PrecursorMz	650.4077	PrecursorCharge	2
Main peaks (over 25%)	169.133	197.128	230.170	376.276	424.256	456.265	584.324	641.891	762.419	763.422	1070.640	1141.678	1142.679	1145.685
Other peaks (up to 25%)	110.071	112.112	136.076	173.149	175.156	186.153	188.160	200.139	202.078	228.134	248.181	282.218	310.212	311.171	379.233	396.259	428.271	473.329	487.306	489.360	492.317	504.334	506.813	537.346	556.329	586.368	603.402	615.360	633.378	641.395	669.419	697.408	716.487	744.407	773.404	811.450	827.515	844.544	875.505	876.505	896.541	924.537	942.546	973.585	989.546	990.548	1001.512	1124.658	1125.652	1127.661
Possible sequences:
  (+229.16)-PEQLNLK(+229.16) - 0.99
Modifications: a TMT 6/10/11-plex tag on the N-terminus and a TMT 6/10/11-plex tag on K7
Intensity explained: 36%
Bonds covered: 6 of 6
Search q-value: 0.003
Observed mass: 1298.801 Da
Interpreted peaks: y1 = 376.276 | y2 = 489.360 | y3 = 603.402 | y4 = 716.487 | y5 = 844.544 | y6 = 973.585 | b2 = 456.265 | b3 = 584.324 | b4 = 697.408 | b5 = 811.450 | b6 = 924.537 | y5-NH3 = 827.515 | a2 = 428.271 | a3 = 556.329 | a6 = 896.541 | precursor-H2O^2+ = 641.395 | precursor-NH3^2+ = 641.891 | tag ion = 230.170

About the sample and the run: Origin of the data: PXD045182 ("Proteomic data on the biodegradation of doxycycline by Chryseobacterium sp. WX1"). Material from Chryseobacterium sp. P567 was analysed. The sample: strain: WX1; material: cells; time: 24 h; medium: doxycycline degradation medium. The enzyme used for digestion was trypsin. Fragmentation: HCD; instrument: Orbitrap Exploris 480.